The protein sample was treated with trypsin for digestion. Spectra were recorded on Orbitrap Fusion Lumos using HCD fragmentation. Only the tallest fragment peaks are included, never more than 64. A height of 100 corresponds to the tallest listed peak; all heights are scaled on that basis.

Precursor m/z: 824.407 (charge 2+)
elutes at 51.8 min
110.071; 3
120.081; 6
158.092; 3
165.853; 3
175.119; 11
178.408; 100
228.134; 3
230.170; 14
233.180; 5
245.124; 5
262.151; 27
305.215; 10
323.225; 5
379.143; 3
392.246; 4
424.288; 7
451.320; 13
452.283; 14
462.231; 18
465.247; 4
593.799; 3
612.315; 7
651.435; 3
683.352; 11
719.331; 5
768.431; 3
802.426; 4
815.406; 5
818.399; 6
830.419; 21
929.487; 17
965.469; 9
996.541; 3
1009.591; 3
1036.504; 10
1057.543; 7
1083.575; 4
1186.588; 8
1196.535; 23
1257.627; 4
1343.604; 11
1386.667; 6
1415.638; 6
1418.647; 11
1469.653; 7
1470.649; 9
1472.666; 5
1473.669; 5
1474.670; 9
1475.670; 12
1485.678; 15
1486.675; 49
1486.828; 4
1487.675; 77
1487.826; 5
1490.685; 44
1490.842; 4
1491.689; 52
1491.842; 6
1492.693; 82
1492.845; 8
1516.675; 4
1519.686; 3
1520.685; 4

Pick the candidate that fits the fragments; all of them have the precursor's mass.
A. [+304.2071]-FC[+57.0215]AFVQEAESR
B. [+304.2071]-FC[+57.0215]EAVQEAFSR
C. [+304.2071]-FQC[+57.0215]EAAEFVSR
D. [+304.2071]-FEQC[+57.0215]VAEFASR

Option A. Matching b and y ions: 17 for A, 7 for B, 5 for C and 5 for D.

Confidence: 0.99
Interpreted peaks: imm F 120.081; y1-NH3 158.092; y1 175.119; y2-NH3 245.124; y2 262.151; intact tag 305.215; int(C[+57.0215]AF) 379.143; a1 424.288; b1 452.283; y4 462.231; b2 612.315; b3 683.352; y6 719.331; a4 802.426; parent-H2O(2+) 815.406; y7 818.399; b4 830.419; b5 929.487; y8 965.469; y9 1036.504; b6 1057.543; b7 1186.588; y10 1196.535; b8 1257.627; b9 1386.667